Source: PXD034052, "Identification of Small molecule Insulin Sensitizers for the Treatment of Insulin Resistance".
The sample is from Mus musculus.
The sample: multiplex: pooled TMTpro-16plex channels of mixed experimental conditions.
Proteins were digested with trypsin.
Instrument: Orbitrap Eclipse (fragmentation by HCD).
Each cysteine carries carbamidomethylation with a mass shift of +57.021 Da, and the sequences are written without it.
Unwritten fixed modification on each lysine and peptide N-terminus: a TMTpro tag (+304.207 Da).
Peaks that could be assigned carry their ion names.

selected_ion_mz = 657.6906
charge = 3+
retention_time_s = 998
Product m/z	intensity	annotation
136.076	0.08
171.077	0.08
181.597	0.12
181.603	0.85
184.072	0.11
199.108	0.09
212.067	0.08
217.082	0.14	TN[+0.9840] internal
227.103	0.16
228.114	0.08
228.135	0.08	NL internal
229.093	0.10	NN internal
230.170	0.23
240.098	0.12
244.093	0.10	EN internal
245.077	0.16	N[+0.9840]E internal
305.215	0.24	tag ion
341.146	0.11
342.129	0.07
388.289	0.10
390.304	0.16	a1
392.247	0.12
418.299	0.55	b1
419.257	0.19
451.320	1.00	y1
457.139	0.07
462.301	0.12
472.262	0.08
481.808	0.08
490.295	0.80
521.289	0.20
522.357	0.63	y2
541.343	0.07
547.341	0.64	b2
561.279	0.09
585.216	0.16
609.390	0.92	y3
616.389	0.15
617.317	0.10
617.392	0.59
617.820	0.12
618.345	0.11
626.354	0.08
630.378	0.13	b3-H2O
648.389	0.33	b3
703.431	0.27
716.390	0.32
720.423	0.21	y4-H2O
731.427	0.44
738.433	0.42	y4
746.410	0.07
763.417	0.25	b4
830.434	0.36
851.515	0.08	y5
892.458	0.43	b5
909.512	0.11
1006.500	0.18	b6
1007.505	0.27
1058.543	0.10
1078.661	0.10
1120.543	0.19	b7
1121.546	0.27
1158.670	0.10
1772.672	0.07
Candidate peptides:
#1 IETN[+0.9840]ENNLESAK (0.99)
Elemental formula: C71[13C]14H141N17[15N]4O31
Theoretical neutral mass: 1970.0453 Da
Mass error: +2.3 ppm
Bonds covered: 11 of 11
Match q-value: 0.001
Order not shown by the fragments: none